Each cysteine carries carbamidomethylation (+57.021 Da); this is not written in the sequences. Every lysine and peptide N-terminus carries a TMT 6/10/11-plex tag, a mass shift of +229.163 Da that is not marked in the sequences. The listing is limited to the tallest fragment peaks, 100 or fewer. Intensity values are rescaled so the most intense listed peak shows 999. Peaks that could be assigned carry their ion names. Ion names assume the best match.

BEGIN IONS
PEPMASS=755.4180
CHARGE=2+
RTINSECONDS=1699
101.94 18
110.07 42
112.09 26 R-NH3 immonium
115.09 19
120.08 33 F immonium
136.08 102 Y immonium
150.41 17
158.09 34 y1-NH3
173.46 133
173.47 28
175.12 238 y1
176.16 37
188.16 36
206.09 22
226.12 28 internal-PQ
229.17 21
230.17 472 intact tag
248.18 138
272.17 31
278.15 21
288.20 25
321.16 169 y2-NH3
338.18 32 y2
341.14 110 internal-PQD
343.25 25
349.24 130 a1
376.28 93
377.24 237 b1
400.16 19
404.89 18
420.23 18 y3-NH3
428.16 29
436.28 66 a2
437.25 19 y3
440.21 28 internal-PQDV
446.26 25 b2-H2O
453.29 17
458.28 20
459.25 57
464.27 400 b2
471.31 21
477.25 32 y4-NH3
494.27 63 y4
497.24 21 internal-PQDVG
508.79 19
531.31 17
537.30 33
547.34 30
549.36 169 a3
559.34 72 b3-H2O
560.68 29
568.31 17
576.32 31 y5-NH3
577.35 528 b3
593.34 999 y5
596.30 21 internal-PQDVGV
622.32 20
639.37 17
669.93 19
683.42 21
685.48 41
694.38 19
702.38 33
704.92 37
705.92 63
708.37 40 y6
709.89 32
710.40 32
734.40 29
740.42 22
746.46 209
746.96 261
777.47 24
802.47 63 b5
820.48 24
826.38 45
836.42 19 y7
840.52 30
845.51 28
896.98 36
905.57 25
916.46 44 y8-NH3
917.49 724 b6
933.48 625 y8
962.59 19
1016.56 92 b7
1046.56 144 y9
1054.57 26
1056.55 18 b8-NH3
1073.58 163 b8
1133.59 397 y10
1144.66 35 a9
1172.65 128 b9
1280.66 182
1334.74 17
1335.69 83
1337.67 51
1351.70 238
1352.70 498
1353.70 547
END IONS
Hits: {"FSLPQDVGVYR": "99%"}
PTMs: only the fixed ones
Molecular formula: C67[13C]4H109N16[15N]O19
Calculated mass: 1508.8190 Da
Precursor error: +1.6 ppm
Backbone bonds with an ion: 10 of 10
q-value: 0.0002
Protein match: Uncharacterized protein SPEM3 (SPEM3, A0A1B0GUW6)
Organism: Homo sapiens
Measured neutral mass: 1508.821 Da

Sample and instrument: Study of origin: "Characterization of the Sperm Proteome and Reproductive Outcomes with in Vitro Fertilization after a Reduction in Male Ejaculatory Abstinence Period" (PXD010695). The sample was prepared from Homo sapiens. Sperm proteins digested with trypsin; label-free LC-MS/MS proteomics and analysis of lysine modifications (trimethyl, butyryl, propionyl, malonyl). The sample: material: sperm from semen; clinical group: normal. Protease: trypsin. These are HCD spectra acquired on Orbitrap Fusion.